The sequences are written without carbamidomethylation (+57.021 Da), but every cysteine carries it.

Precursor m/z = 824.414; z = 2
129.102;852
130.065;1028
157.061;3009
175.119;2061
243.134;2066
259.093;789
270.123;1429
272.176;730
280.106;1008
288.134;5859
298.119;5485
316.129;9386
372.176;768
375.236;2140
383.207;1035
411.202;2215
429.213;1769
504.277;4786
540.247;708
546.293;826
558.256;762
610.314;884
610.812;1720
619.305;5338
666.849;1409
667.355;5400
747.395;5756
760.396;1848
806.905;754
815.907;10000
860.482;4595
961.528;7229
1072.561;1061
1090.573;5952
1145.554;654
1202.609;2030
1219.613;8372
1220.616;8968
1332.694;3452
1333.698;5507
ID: EWIEETLKDESLR - almost certain
Molecular formula: C72H114N18O26
Cleavages seen: 10 of 12
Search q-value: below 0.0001
Species: Sordaria macrospora
Explained peaks: 175.119 y1 +R, 375.236 y3 +SL, 504.277 y4 +E, 619.305 y5 +D, 747.395 y6 +K, 860.482 y7 +L, 961.528 y8 +T, 1090.573 y9 +E, 1219.613 y10 +E, 610.314 y10++, 1332.694 y11 +I, 666.849 y11++, 316.129 b2 +EW, 429.213 b3 +I, 558.256 b4 +E, 1072.561 y9-H2O, 298.119 b2-H2O, 411.202 b3-H2O, 540.247 b4-H2O, 288.134 a2, 815.907 precursor-NH3++, 243.134 int. IE, 259.093 int. EE, 372.176 int. IEE, 1220.616 y10 13C, 1333.698 y11 13C

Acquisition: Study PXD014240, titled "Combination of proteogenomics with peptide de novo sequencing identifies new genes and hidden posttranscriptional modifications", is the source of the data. Organism: Sordaria macrospora. The sample: strain: R19027 (wild type); genotype: wild type; genome: PRJNA391581; material: mycelium; time: 7 days; medium: BMM liquid medium; method: trypsin digestion, pH 8. Proteolysis was carried out with trypsin.